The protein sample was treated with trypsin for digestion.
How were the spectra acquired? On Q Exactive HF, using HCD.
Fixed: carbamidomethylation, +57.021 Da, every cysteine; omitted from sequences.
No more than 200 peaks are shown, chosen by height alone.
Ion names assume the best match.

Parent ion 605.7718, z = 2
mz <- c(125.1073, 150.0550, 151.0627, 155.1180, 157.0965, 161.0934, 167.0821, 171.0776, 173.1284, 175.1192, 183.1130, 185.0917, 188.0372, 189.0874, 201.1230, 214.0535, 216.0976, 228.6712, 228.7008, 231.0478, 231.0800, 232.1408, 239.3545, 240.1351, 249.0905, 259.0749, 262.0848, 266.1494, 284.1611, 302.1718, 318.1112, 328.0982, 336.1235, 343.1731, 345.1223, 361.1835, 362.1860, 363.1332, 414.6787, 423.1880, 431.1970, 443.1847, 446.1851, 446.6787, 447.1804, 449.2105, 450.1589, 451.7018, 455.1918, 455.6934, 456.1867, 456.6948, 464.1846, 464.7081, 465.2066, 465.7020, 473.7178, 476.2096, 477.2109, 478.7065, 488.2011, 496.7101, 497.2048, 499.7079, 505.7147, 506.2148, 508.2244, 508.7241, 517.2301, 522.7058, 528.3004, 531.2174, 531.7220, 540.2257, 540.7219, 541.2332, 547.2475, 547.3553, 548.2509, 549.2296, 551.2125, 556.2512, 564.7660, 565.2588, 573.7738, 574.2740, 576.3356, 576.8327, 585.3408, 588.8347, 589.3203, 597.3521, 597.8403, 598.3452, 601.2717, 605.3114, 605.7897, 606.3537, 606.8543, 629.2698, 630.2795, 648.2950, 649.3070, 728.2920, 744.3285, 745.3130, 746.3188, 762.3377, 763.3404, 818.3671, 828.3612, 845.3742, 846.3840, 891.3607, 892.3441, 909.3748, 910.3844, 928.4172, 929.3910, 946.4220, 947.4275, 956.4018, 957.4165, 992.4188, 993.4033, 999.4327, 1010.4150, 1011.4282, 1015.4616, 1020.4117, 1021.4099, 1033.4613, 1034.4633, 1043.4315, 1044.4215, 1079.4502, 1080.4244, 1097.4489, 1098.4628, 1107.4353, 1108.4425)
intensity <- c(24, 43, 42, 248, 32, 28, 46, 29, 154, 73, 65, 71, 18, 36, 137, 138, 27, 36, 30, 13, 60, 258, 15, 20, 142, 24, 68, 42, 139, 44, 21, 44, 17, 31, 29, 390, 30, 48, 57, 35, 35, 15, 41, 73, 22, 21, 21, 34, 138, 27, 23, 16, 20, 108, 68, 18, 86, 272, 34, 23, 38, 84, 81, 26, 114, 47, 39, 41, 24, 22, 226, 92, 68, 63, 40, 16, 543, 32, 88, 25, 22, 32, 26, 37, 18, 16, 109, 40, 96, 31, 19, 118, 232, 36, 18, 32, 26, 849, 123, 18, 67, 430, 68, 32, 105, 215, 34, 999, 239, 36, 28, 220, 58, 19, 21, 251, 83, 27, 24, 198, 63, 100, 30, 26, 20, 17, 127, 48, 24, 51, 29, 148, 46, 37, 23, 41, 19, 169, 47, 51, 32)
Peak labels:
m/z 175.1192: y1 +R
m/z 232.1408: y2 +G
m/z 361.1835: y3 +E
m/z 476.2096: y4 +D
m/z 547.2475: y5 +A
m/z 648.2950: y6 +T
m/z 762.3377: y7 +N
m/z 909.3748: y8 +M[Oxidation]
m/z 455.1918: y8++
m/z 1010.4150: y9 +T
m/z 505.7147: y9++
m/z 1097.4489: y10 +S
m/z 549.2296: y10++
m/z 201.1230: b2 +LS
m/z 302.1718: b3 +T
m/z 449.2105: b4 +M[Oxidation]
m/z 343.1731: y3-H2O
m/z 630.2795: y6-H2O
m/z 744.3285: y7-H2O
m/z 745.3130: y7-NH3
m/z 845.3742: y8-CH4SO
m/z 891.3607: y8-H2O
m/z 892.3441: y8-NH3
m/z 423.1880: y8-CH4SO++
m/z 446.1851: y8-H2O++
m/z 446.6787: y8-NH3++
m/z 946.4220: y9-CH4SO
m/z 992.4188: y9-H2O
m/z 993.4033: y9-NH3
m/z 473.7178: y9-CH4SO++
m/z 496.7101: y9-H2O++
m/z 497.2048: y9-NH3++
m/z 1033.4613: y10-CH4SO
m/z 1079.4502: y10-H2O
m/z 1080.4244: y10-NH3
m/z 517.2301: y10-CH4SO++
m/z 540.2257: y10-H2O++
m/z 183.1130: b2-H2O
m/z 284.1611: b3-H2O
m/z 431.1970: b4-H2O
m/z 173.1284: a2
m/z 573.7738: p-CH4SO++
m/z 161.0934: internal-ST-CO
m/z 171.0776: internal-ST-H2O
m/z 189.0874: internal-ST
m/z 216.0976: internal-NT
m/z 231.0800: internal-TM[Oxidation]-H2O
m/z 249.0905: internal-TM[Oxidation]
m/z 262.0848: internal-M[Oxidation]N
m/z 318.1112: internal-STM[Oxidation]-H2O
m/z 336.1235: internal-STM[Oxidation]
m/z 345.1223: internal-TM[Oxidation]N-H2O
m/z 363.1332: internal-TM[Oxidation]N
m/z 464.1846: internal-TM[Oxidation]NT
m/z 362.1860: y3 M+1
m/z 447.1804: y8-NH3++ M+1
m/z 455.6934: y8++ M+1
m/z 477.2109: y4 M+1
m/z 506.2148: y9++ M+1
m/z 548.2509: y5 M+1
m/z 574.2740: p-CH4SO++ M+1
m/z 746.3188: y7-NH3 M+1
m/z 763.3404: y7 M+1
m/z 846.3840: y8-CH4SO M+1
m/z 910.3844: y8 M+1
m/z 947.4275: y9-CH4SO M+1
m/z 1034.4633: y10-CH4SO M+1
First choice: LSTM[Oxidation]NTADEGR
Certainty: high
Formula: C46H79N15O21S
Calculated monoisotopic mass: 1209.5296 Da
Intensity explained: 62%